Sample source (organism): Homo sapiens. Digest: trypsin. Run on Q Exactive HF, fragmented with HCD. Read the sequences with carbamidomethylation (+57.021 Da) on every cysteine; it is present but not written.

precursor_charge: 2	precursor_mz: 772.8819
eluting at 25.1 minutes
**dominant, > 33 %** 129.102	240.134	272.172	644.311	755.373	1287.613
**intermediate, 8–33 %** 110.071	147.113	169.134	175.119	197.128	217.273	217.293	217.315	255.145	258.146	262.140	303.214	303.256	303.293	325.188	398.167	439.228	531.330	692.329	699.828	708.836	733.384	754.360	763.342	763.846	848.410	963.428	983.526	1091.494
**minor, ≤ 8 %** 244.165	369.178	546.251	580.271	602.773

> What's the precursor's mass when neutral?
Evaluating 2 × (m/z − 1.00728) gives 1543.749 Da.

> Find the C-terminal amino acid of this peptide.
Lysine, symbol K.

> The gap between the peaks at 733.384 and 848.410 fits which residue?
A residue mass of 115.027, that of aspartate (D), matches the observed gap of 115.026.

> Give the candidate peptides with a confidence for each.
KEPVQDDSDLDRK, 99%

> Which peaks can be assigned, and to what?
- 147.113: y(1)
- 303.214: y(2)
- 531.330: y(4)
- 733.384: y(6)
- 848.410: y(7)
- 963.428: y(8)
- 1091.494: y(9)
- 546.251: y(9)^2+
- 1287.613: y(11)
- 644.311: y(11)^2+
- 708.836: y(12)^2+
- 258.146: b(2)
- 699.828: b(12)^2+
- 129.102: y(1)-H2O
- 240.134: b(2)-H2O
- 169.134: internal PV-CO
- 197.128: internal PV
- 325.188: internal PVQ

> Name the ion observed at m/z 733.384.
At m/z 733.384 the ion is y(6), which denotes the last 6 residues (SDLDRK), charge 1+.